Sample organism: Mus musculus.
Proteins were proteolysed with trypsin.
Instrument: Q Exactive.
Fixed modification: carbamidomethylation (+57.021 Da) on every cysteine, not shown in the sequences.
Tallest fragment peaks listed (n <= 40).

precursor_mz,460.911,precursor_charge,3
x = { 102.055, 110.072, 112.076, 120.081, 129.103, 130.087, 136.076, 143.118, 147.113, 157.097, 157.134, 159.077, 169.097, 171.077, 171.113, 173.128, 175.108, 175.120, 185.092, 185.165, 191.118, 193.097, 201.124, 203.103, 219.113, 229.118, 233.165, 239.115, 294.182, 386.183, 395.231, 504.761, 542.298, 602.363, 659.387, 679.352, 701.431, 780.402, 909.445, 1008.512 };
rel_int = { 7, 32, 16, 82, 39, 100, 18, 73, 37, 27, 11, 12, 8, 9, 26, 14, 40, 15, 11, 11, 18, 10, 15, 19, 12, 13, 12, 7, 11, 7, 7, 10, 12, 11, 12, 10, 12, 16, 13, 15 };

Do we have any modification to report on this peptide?
None.

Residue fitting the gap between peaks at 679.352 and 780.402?
A gap of 101.050 fits threonine (T), residue mass 101.048.

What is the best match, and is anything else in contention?
TTGIVETHFTFK [0.99]

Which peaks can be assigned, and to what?
102.055 → immonium E
110.072 → immonium H
120.081 → immonium F
129.103 → y(1)-H2O
130.087 → y(1)-NH3
143.118 → internal GI-CO
147.113 → y(1)
159.077 → internal TG
171.113 → internal GI
175.108 → a(2)
185.092 → b(2)-H2O
201.124 → internal VE-CO
203.103 → b(2)
229.118 → internal VE
239.115 → internal TH
294.182 → y(2)
386.183 → internal THF
395.231 → y(3)
504.761 → y(8)^2
542.298 → y(4)
679.352 → y(5)
780.402 → y(6)
909.445 → y(7)
1008.512 → y(8)

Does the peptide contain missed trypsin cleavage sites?
Missed cleavages: none.

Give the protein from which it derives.
Guanine nucleotide-binding protein G(i) subunit alpha-3 (Gnai3, Q9DC51), residues 181 to 192; number of other genes with the same peptide: 3.

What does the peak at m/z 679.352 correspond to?
What appears at m/z 679.352 is y(5), namely the last 5 residues (HFTFK), charge 1+.